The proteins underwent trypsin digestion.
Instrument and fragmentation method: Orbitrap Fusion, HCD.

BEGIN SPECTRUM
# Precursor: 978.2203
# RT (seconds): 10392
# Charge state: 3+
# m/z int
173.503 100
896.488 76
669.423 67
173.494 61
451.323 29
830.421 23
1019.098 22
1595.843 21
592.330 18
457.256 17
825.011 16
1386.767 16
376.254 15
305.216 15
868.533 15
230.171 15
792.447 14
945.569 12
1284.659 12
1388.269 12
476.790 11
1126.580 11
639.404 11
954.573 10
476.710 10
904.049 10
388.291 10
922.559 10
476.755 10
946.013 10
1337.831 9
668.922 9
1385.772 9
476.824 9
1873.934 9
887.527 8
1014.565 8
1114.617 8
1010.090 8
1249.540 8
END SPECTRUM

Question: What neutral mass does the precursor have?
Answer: 2931.639 Da, calculated as (m/z − 1.00728) × 3.

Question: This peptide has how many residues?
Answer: It has 19 residues.

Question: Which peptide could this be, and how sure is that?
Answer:
* (+304.21)-ATDLSLK(+304.21)PTLSATEPC(+57.02)STK(+304.21): 0.99

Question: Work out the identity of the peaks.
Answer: {"305.216": "cleaved tag", "376.254": "b1", "451.323": "y1", "592.330": "b3", "639.404": "y3", "669.423": "b7^2", "792.447": "b5", "825.011": "b10^2", "868.533": "b11^2", "887.527": "b6-18", "896.488": "y5", "904.049": "b12^2", "945.569": "b13-18^2", "954.573": "b13^2", "1010.090": "b14-18^2", "1014.565": "y13^2", "1019.098": "b14^2", "1126.580": "y7", "1284.659": "y9", "1337.831": "b7", "1595.843": "y12"}

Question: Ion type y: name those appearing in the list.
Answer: y1, y3, y5, y7, y9, y12 and y13.

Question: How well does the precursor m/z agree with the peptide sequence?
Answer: Error -0.6 ppm vs. calculated m/z 978.2209.

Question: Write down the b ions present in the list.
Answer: b1, b3, b5, b7, b10, b11, b12, b13 and b14.